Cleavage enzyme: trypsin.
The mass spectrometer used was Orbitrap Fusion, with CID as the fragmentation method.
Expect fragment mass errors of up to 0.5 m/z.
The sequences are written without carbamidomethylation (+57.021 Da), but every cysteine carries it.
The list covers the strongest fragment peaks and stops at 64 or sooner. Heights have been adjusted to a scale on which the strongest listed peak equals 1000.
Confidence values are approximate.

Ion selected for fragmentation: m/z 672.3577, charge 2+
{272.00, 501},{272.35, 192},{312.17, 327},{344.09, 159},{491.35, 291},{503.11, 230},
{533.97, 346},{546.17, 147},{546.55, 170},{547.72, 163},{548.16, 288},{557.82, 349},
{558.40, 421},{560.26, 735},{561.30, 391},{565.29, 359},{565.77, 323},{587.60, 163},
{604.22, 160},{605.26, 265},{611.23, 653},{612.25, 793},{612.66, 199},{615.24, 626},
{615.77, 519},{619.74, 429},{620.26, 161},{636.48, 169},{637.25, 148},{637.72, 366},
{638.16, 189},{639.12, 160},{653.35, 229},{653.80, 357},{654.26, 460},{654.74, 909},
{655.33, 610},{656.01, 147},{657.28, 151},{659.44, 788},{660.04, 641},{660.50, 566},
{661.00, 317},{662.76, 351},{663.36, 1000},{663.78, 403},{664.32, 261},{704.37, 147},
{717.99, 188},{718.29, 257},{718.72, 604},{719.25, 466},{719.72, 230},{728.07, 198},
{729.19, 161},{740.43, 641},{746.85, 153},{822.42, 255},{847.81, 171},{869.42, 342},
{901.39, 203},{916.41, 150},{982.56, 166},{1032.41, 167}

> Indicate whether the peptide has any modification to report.
No modifications to list.

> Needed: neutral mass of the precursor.
A neutral mass of 1342.701 Da follows from (m/z − 1.00728) × 2.

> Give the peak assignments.
y(2)	312.17
y(5)	612.25
y(6)	740.43
y(7)	869.42
y(8)	982.56
y(9) 2+	565.29
y(10) 2+	615.77
b(5)	604.22
b(9)	1032.41
b(3)-H2O	344.09
prec-H2O 2+	663.36

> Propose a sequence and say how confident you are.
ITFLEKGNEHR (99%)

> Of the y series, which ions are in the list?
y2, y5, y6, y7, y8, y9 and y10.

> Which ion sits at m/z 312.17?
At m/z 312.17 the ion is y(2), which denotes the last 2 residues (HR), charge 1+.

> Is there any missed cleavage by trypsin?
1, on the C-terminal side of K6.